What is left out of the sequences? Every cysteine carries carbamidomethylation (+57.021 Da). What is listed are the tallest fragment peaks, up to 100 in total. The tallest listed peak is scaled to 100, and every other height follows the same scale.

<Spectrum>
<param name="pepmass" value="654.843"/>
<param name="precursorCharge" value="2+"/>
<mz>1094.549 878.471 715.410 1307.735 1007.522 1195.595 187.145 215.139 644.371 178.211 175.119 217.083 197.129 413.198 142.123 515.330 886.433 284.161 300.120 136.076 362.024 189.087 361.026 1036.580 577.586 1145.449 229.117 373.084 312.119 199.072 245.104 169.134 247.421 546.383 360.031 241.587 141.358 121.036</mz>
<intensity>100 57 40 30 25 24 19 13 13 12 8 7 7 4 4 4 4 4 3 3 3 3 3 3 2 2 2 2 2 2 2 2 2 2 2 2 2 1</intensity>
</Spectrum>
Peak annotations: 175.119 [y1], 515.330 [y4], 644.371 [y5], 715.410 [y6], 878.471 [y7], 1007.522 [y8], 1094.549 [y9], 1195.595 [y10], 215.139 [b2], 197.129 [b2-H2O], 284.161 [b3-H2O], 413.198 [b4-H2O], 187.145 [a2], 189.087 [int(TS)], 199.072 [int(SE-H2O)], 217.083 [int(SE)], 136.076 [imm(Y)]
Putative peptide: ITSEYAENIIR
How sure: near certain, 99%
Elemental formula: C57H93N15O20
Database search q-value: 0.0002
Taxon: Trichoplusia ni
Residues whose order the peaks leave open: N8-I10

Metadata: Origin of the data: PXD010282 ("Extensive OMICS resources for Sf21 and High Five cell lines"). Species listed for the study: Spodoptera frugiperda and Trichoplusia ni. The sample: strain: High Five; material: cells; extract: tryptic peptides, high pH reversed-phase prefractionated; method: MaxQuant Andromeda peak list, HCD FTMS. The proteins were cleaved with trypsin. Fragments with a clear isotope pattern were recalculated as singly charged ions.